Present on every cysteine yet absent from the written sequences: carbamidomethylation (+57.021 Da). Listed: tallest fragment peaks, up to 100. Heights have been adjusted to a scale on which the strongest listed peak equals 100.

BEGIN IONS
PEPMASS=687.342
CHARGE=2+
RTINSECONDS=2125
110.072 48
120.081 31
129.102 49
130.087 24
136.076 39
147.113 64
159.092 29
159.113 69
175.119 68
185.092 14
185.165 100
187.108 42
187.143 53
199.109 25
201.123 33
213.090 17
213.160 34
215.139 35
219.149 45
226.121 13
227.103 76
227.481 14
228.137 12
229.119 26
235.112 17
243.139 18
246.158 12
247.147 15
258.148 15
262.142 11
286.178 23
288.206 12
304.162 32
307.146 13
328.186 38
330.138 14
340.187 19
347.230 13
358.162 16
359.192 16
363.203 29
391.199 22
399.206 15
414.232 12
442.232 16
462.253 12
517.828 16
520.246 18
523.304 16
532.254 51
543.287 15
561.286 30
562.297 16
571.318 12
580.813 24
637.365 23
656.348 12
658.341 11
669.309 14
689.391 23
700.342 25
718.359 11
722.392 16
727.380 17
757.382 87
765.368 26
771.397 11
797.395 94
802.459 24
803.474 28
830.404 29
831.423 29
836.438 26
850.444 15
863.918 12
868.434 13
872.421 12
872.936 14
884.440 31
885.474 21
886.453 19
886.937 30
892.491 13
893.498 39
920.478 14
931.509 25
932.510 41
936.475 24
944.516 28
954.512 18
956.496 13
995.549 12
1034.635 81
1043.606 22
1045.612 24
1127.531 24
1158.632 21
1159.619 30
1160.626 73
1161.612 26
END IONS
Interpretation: FVGWSPPAPQCK
Confidence: 0.90
Modified residues: only the fixed ones
Matched intensity: 20%
Protein's organism: Bos taurus
Residues whose order the peaks leave open: F1-V2, P9-Q10
Peak labels: imm(F) 120.081; y(1)-H2O 129.102; y(1)-NH3 130.087; y(1) 147.113; imm(W) 159.092; a(2) 219.149; b(2) 247.147; b(3) 304.162; y(2) 307.146; y(7) 2+ 399.206; y(4) 532.254; y(6) 700.342; b(7) 771.397; y(7) 797.395; y(8) 884.440; y(10) 1127.531

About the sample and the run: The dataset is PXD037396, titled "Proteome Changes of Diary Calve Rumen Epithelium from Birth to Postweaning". Taxonomy: Bos taurus. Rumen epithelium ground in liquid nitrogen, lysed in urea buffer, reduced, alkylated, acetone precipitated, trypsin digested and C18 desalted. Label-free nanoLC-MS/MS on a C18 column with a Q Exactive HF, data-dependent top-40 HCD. Sample details: strain: Holstein; material: rumen epithelium. Peptides were generated by digestion with trypsin. Fragmentation by HCD; spectra measured on Q Exactive HF.